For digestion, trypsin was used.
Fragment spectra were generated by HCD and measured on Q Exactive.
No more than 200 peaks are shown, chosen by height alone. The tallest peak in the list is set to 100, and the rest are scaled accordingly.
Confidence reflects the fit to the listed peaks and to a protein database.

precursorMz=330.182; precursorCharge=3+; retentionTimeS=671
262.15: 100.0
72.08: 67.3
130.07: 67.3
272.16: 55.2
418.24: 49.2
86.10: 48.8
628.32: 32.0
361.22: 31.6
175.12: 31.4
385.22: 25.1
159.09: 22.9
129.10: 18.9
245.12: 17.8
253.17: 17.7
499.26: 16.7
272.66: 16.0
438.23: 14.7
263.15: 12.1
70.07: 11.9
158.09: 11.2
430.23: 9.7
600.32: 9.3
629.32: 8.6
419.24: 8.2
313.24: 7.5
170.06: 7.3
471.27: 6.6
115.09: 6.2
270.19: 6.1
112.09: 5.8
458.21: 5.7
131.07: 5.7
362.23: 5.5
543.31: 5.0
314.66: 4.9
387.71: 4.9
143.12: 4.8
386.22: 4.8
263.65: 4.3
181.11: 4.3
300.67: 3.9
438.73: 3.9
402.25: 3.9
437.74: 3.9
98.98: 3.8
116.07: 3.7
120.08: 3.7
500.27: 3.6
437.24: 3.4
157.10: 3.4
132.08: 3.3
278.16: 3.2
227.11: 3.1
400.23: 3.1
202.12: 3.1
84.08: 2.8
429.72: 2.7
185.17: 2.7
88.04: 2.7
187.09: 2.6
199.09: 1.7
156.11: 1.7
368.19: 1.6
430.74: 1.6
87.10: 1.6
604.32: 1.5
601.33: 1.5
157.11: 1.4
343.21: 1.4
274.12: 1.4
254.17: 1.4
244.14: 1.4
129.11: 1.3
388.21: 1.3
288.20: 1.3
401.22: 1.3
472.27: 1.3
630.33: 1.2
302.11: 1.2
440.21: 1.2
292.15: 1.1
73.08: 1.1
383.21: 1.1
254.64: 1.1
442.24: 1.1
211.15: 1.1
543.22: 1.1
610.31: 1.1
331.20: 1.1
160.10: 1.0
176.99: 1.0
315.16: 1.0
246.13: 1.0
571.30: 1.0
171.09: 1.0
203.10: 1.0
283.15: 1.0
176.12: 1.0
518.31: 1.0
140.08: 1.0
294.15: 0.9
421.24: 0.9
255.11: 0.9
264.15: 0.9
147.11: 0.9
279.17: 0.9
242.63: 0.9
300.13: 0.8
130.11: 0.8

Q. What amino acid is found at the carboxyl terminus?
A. Arginine (R).

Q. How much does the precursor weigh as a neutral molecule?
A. 987.524 Da, found by subtracting 1.00728 from the m/z and multiplying the difference by 3.

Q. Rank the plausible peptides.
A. LRDWGVSR
Chance of being right: 0.99

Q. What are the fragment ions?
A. {"72.08": "imm. V", "73.08": "imm. V 13C", "86.10": "imm. L/I", "87.10": "imm. L/I 13C", "88.04": "imm. D", "112.09": "imm. R-NH3", "129.10": "internal GV-CO", "129.11": "imm. R", "130.11": "internal GV-CO 13C", "157.10": "internal GV", "157.11": "y1-H2O", "158.09": "y1-NH3", "159.09": "imm. W", "160.10": "imm. W 13C", "175.12": "y1", "176.12": "y1 13C", "181.11": "y3(2+)", "244.14": "y2-H2O", "245.12": "y2-NH3", "246.13": "y2-NH3 13C", "253.17": "b2-NH3", "254.17": "b2-NH3 13C", "262.15": "y2", "263.15": "y2 13C", "270.19": "b2", "274.12": "internal DW-CO", "294.15": "y5-NH3(2+)", "302.11": "internal DW", "314.66": "b5(2+)", "315.16": "b5(2+) 13C", "343.21": "y3-H2O", "361.22": "y3", "362.23": "y3 13C", "368.19": "b3-NH3", "385.22": "b3", "386.22": "b3 13C", "400.23": "y4-H2O", "401.22": "y4-NH3", "418.24": "y4", "419.24": "y4 13C", "429.72": "y7-NH3(2+)", "438.23": "y7(2+)", "438.73": "y7(2+) 13C", "458.21": "internal RDW", "543.31": "a4", "571.30": "b4", "600.32": "a5", "601.33": "a5 13C", "604.32": "y5", "610.31": "b5-H2O", "628.32": "b5", "629.32": "b5 13C", "630.33": "b5 13C2"}

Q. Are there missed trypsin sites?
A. 1 skipped, after R2.

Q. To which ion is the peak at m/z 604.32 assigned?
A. Identity of m/z 604.32: y5 - the last 5 residues (WGVSR), charge 1+.